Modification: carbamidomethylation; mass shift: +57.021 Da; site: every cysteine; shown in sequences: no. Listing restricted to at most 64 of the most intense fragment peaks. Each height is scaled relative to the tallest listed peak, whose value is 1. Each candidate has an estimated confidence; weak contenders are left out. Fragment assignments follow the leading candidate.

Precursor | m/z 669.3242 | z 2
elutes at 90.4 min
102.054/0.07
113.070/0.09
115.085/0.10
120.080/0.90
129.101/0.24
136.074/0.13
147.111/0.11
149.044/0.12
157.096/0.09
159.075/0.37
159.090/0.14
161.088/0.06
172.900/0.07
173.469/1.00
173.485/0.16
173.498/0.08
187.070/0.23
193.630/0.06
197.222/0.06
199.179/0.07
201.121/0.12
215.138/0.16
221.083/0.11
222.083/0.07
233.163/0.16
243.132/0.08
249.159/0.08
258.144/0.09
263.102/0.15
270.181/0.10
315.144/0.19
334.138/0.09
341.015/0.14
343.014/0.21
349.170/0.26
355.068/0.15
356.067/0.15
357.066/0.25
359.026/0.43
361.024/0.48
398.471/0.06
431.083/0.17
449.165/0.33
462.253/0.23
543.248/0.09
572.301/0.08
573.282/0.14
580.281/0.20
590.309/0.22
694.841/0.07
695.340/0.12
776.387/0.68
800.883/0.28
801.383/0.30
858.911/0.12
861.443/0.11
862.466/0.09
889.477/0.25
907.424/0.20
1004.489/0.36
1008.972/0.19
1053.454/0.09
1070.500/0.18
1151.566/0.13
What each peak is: F immonium at 120.080, y1-H2O at 129.101, y1 at 147.111, a2 at 159.075, W immonium at 159.090, b2 at 187.070, b3 at 334.138, y3 at 349.170, b4 at 449.165, y4 at 462.253, internal DIWQ at 543.248, y5-H2O at 572.301, y5-NH3 at 573.282, y5 at 590.309, y6 at 776.387, y7 at 889.477, y8 at 1004.489, y9 at 1151.566
What it could be:
1. DAFDIWQISDK - almost certain
PTMs: none
Theoretical neutral mass: 1336.6299 Da
Mass error: +2.9 ppm
Share of listed intensity explained: 39%
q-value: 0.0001
Source protein: Collagen alpha-1(XII) chain (ROHU_008913, A0A498M2L1)
Position in protein: 2674-2684
Taxon: Labeo rohita
Measured neutral mass: 1336.634 Da
Residues whose order the peaks leave open: D1-A2, S9-D10

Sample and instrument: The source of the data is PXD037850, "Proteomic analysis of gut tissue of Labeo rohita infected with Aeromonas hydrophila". Sample: Labeo rohita. Sample details: material: intestine tissue; treatment: vehicle (PBS injection); time: 48 hours post infection. Digestion: trypsin. Acquired on Orbitrap Fusion with HCD.